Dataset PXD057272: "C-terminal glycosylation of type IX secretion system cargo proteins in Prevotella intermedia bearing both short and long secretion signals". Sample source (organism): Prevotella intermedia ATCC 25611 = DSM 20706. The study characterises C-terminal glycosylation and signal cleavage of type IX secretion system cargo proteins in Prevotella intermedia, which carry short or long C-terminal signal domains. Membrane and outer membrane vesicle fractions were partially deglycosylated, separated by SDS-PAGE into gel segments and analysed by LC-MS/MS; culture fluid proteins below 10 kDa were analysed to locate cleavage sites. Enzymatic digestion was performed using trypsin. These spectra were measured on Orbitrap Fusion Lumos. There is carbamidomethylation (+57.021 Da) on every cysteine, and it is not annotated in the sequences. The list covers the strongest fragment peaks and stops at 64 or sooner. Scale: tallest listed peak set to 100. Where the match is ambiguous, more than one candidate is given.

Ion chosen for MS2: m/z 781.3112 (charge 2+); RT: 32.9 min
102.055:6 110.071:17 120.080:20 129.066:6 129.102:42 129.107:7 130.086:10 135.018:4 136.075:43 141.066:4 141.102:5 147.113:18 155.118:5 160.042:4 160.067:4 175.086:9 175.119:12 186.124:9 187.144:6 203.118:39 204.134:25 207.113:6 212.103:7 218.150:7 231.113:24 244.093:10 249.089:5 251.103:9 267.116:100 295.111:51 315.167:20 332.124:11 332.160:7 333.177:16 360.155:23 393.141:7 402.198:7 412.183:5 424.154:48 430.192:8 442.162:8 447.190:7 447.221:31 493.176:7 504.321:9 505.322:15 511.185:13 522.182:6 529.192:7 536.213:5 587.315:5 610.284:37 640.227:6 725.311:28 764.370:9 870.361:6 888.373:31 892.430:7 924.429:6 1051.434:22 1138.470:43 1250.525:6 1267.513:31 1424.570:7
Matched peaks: 102.055 [imm. E] | 120.080 [imm. F] | 129.102 [y1-H2O] | 130.086 [y1-NH3] | 136.075 [imm. Y] | 147.113 [y1] | 186.124 [y2-H2O] | 204.134 [y2] | 231.113 [b2-CH4SO] | 244.093 [internal NE] | 251.103 [internal SY] | 267.116 [a2] | 295.111 [b2] | 315.167 [y3-H2O] | 333.177 [y3] | 360.155 [b3-CH4SO] | 393.141 [internal DYN] | 424.154 [b3] | 430.192 [y4-NH3] | 442.162 [internal YYD] | 447.190 [b4-CH4SO] | 447.221 [y4] | 493.176 [b4-H2O] | 511.185 [b4] | 522.182 [internal DYNE] | 529.192 [internal SYYD] | 610.284 [y5] | 725.311 [y6] | 870.361 [y7-H2O] | 888.373 [y7] | 1051.434 [y8] | 1138.470 [y9] | 1267.513 [y10]
ID: M(ox)FESYYDYNEGK
Assignment confidence: firm, 99%
Formula: C70H92N14O25S | Theoretical neutral mass: 1560.6079 Da | Precursor mass error: -0.0 ppm | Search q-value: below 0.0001 | Source protein: Leucine--tRNA ligase (leuS, A0A2M8MBA4) | Species: Prevotella intermedia | Neutral mass: 1560.608 Da